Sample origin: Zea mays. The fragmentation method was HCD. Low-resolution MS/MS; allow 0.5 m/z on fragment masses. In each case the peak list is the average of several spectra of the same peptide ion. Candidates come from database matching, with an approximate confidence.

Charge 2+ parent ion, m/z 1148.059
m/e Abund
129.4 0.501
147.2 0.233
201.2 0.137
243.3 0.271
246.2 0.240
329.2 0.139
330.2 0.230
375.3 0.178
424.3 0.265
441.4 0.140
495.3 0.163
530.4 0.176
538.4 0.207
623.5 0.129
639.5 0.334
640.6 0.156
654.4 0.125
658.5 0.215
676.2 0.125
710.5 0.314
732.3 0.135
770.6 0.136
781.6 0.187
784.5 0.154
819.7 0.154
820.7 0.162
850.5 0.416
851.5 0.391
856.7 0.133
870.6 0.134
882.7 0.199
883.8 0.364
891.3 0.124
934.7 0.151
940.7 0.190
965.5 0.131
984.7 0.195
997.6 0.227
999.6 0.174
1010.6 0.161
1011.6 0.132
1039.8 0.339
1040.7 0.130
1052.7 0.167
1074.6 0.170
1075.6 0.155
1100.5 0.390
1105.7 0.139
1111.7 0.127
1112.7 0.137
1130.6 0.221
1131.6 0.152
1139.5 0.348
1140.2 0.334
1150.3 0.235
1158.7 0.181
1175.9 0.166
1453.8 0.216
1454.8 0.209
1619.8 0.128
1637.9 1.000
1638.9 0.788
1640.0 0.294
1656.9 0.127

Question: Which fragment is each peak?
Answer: 147.2 is y1+, 201.2 is b2+, 246.2 is y2+, 329.2 is b3+, 375.3 is y3+, 530.4 is b5+, 538.4 is y4+, 639.5 is y5+, 640.6 is y5+ M+1, 658.5 is b6+, 710.5 is y6+, 781.6 is y7+, 819.7 is y16++, 882.7 is y8+, 883.8 is y17++, 940.7 is y18++, 965.5 is y9-H2O+, 1111.7 is y10+, 1112.7 is y21++, 1139.5 is precursor-H2O++, 1453.8 is y14+, 1454.8 is y14+ M+1, 1619.8 is y16-H2O+, 1637.9 is y16+, 1638.9 is y16+ M+1, 1656.9 is b17+

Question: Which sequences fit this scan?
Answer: AEQSNKPSPTGSQTTAATYEVK
P(correct): 99%

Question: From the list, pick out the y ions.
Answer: y1, y2, y3, y4, y5, y6, y7, y8, y10, y14, y16, y17, y18 and y21.